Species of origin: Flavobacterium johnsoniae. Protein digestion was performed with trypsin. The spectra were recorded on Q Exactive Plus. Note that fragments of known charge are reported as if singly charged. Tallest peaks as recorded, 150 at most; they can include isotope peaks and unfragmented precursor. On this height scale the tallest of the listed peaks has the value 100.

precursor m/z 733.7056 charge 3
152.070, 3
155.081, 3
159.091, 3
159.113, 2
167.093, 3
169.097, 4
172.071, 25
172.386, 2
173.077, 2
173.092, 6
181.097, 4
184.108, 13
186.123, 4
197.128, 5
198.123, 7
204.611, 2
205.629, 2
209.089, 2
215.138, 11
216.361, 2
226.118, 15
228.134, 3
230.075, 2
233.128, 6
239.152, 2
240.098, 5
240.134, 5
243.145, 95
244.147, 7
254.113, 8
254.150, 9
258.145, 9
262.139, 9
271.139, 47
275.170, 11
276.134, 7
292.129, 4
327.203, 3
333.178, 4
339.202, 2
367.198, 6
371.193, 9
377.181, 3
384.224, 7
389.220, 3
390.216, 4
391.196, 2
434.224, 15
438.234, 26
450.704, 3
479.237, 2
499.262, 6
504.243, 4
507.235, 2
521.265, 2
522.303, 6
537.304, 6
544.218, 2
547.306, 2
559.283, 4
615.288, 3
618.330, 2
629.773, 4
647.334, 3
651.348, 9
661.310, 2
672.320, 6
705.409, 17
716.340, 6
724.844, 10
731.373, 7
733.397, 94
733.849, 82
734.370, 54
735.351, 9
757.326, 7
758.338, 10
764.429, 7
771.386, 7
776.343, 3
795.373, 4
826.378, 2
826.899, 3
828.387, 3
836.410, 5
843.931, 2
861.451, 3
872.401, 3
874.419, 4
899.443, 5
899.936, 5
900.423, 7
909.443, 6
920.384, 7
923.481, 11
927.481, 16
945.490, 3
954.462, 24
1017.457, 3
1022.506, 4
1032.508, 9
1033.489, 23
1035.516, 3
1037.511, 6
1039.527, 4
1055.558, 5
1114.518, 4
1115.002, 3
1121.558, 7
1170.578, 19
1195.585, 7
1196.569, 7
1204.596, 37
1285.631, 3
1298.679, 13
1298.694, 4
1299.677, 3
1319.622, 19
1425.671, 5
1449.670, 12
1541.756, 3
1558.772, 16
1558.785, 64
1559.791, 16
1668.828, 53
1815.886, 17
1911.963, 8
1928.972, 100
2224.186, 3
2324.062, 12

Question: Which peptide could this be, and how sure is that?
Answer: [Carbamidomethyl]-NVLEQPYKDQYLNVYQK
Estimated confidence: 0.85

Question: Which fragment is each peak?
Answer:
  172.07 b1
  198.12 QP-CO internal
  226.12 QP internal
  228.13 LN internal
  243.15 a2
  244.15 a2 isotope
  254.11 b2-NH3
  258.15 y2-NH3
  271.14 b2
  275.17 y2
  292.13 QY internal
  327.20 LNV internal
  367.20 b3-NH3
  371.19 LEQ internal
  377.18 NVY internal
  384.22 b3
  389.22 PYK internal
  391.20 YLN internal
  438.23 y3
  504.24 PYKD internal
  537.30 y4
  651.35 y5
  731.37 y11++
  764.43 y6
  771.39 y12-NH3++
  843.93 y13++
  899.44 y14-H2O++
  927.48 y7
  954.46 b15-NH3++
  1055.56 y8
  1170.58 y9
  1298.68 y10
  1299.68 y10 isotope
  1541.76 y12-NH3
  1558.79 y12
  1559.79 y12 isotope
  1668.83 y13-H2O
  1815.89 y14
  1911.96 y15-NH3
  1928.97 y15

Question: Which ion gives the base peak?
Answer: That peak, m/z 1928.972, is y15: the last 15 residues (LEQPYKDQYLNVYQK), charge 1+.

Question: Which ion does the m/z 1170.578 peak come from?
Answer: m/z 1170.578 represents y9, namely the last 9 residues (DQYLNVYQK), charge 1+.

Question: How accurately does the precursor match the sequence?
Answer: Calculated m/z 733.7075 implies an error of -2.6 ppm.